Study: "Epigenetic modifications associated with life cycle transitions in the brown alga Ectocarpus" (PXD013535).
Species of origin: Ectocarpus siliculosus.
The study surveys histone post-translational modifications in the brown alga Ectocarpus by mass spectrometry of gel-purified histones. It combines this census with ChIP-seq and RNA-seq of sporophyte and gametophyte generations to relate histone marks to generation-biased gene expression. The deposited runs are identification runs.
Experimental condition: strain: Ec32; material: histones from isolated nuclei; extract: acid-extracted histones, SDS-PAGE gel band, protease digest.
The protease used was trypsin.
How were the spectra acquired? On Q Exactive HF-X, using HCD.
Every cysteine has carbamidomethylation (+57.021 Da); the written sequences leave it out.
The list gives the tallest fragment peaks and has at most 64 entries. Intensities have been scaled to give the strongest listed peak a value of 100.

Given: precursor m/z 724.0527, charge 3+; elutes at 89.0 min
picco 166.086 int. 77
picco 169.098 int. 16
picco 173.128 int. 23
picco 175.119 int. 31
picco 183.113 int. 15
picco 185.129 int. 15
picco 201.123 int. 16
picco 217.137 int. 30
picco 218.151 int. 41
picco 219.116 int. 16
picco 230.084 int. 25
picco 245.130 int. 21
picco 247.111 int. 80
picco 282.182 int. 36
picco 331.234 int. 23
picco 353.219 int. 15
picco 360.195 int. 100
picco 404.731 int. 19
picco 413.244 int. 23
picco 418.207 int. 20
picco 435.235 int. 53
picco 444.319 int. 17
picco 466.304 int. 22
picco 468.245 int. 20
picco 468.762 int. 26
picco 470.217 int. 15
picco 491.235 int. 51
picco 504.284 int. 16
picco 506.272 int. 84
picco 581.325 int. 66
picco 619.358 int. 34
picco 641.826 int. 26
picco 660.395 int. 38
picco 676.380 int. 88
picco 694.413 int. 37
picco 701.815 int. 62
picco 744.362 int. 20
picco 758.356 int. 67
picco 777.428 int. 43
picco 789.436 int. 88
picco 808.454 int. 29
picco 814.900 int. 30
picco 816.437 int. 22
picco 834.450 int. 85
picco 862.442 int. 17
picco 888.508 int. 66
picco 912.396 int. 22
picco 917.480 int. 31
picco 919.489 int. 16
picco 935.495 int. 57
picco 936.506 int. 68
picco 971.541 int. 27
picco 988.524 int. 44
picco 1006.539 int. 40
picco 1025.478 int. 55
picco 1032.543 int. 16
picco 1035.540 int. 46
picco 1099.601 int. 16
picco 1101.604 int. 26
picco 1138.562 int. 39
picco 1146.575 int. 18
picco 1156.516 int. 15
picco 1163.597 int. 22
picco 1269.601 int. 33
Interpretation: LPALADLNQAQM(+15.99)VESELLAK
Certainty: confident, 98%
Chemical formula: C94H160N24O32S
Calculated monoisotopic mass: 2169.1351 Da
Mass error: +0.5 ppm
Bond coverage: 14 of 19
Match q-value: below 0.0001
Observed mass: 2169.136 Da
Order not fixed by the main ion series: L1-A3, L4-A5, S15-E16, A19-K20
Peak identities:
y2-NH3: 201.12
y2: 218.15
b3: 282.18
y3: 331.23
internal-PALA: 353.22
y4: 444.32
b5: 466.30
internal-PALAD: 468.25
b6: 581.33
y6: 660.40
b7: 694.41
y7: 789.44
b8: 808.45
y8: 888.51
b9-NH3: 919.49
b9: 936.51
y9-CH4SO: 971.54
y9: 1035.54
y10-CH4SO: 1099.60
y10-NH3: 1146.58
y10: 1163.60